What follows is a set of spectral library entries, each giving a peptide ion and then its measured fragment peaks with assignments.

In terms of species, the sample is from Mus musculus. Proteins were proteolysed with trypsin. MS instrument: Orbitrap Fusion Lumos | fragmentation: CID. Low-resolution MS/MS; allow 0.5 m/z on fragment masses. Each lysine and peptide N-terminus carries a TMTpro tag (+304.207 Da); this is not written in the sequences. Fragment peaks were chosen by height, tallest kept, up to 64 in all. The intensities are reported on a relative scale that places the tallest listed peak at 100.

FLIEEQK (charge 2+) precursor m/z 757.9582
BEGIN PEAKS
451.3,"52" <y1>
452.3,"31"
516.2,"8"
525.7,"10"
530.7,"28"
536.9,"11"
552.3,"30"
561.4,"10" <y2-H2O>
565.3,"24" <b2>
575.5,"14"
579.3,"22" <y2>
582.7,"11"
621.2,"16"
623.3,"15"
630.8,"22"
648.9,"18"
651.9,"14"
652.6,"8"
661.4,"27"
667.3,"8"
670.5,"13"
678.4,"26" <b3>
697.0,"12"
702.4,"20"
708.4,"17" <y3>
711.1,"78"
712.0,"8"
720.0,"59"
724.8,"8"
725.9,"60"
728.8,"11"
740.2,"12"
742.8,"11"
744.7,"9"
748.9,"100" <precursor-H2O^2>
795.2,"21"
796.0,"48"
804.6,"84"
807.5,"16" <b4>
812.9,"12"
820.6,"8"
826.3,"40"
832.3,"11"
835.5,"12"
837.5,"31" <y4>
853.6,"24"
854.7,"14"
860.0,"51"
882.5,"10"
931.4,"10"
936.4,"17" <b5>
950.5,"26" <y5>
1063.6,"25" <y6>
1064.6,"17"
1285.7,"12"
1353.8,"20"
1354.7,"37"
1355.6,"16"
1356.7,"14"
1357.7,"14"
1358.3,"11"
1359.0,"11"
1359.9,"37"
1360.8,"12"
END PEAKS
Confidence in the match: secure, 99%